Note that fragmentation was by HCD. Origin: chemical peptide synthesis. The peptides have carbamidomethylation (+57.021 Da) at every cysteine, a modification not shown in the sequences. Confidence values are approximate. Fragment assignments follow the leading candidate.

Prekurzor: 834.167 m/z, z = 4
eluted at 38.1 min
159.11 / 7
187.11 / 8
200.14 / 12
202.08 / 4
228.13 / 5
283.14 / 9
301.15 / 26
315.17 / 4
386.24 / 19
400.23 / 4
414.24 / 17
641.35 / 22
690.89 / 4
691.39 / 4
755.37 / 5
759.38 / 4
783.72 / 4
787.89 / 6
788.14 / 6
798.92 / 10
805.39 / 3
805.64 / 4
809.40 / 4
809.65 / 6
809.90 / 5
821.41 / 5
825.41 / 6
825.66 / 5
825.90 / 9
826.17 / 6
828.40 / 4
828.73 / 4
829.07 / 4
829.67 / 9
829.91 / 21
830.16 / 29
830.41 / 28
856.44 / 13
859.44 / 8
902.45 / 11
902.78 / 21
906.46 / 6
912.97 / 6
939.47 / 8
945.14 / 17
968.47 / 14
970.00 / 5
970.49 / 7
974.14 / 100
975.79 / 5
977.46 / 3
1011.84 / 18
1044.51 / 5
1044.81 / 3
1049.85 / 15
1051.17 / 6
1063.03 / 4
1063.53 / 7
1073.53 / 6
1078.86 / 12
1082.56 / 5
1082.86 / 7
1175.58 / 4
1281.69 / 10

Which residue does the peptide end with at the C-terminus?
The residue is arginine (R).

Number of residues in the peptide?
Residues: 30.

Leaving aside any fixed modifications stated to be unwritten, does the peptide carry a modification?
The answer is no.

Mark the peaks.
400.23 [y4]; 1281.69 [y12]; 641.35 [y12 2+]; 690.89 [y13 2+ +V]; 798.92 [y15 2+ +SE]; 856.44 [y16 2+ +D]; 912.97 [y17 2+ +L]; 970.00 [y18 2+ +N]; 1063.03 [y19 2+ +W]; 783.72 [y21 3+ +SH]; 821.41 [y22 3+ +L]; 859.44 [y23 3+ +N]; 902.45 [y24 3+ +E]; 945.14 [y25 3+ +Q]; 974.14 [y26 3+ +S]; 1011.84 [y27 3+ +I]; 1049.85 [y28 3+ +N]; 1078.86 [y29 3+ +S]; 809.40 [y29 4+]; 187.11 [b2 +VS]; 301.15 [b3 +N]; 414.24 [b4 +I]; 755.37 [b13 2+]; 977.46 [b17 2+]; 283.14 [b3-H2O]; 968.47 [b9-NH3]; 159.11 [a2]; 386.24 [a4]; 829.67 [parent-H2O 4+]; 829.91 [parent-NH3 4+]; 200.14 [internal-NI-CO]; 202.08 [internal-SN]; 228.13 [internal-NI]; 315.17 [internal-SNI]; 691.39 [y13 2+ isotope]; 809.65 [y29 4+ isotope]; 809.90 [y29 4+ 2nd isotope]; 830.16 [parent-NH3 4+ isotope]; 830.41 [parent-NH3 4+ 2nd isotope]; 902.78 [y24 3+ isotope]; 1063.53 [y19 2+ isotope]

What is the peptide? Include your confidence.
VSNISQENLSHWNLDSEVPVSENKNLPAGR
Confidence: confident, 99%
Other candidates: n/a